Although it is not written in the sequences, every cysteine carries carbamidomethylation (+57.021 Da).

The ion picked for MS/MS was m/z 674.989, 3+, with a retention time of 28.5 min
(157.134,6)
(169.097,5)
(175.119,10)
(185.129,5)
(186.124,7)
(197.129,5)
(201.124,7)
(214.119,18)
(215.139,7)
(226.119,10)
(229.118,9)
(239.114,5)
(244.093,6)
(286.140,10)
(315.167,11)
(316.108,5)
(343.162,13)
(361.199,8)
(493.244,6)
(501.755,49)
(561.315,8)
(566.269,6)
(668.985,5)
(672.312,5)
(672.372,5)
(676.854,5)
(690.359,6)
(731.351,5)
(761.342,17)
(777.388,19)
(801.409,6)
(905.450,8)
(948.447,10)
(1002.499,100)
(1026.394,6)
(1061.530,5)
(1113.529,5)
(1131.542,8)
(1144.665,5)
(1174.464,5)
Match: HTCGGSLITTSHVLTAAHC [uncertain]
What each peak is: 316.108 y2; 239.114 b2; 672.312 y6; 668.985 precursor-H2O^3

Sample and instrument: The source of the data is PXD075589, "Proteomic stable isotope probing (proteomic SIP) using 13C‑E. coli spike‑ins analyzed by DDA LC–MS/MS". Experimental condition: organism: mouse gut microbiome with Escherichia coli spike-in; material: feces peptides spiked with E. coli peptides; treatment: 13C-labeled E. coli peptide spike-in; dose: 2 atom% 13C. Protein cleavage by trypsin. Instrument and fragmentation method: Orbitrap Fusion, HCD.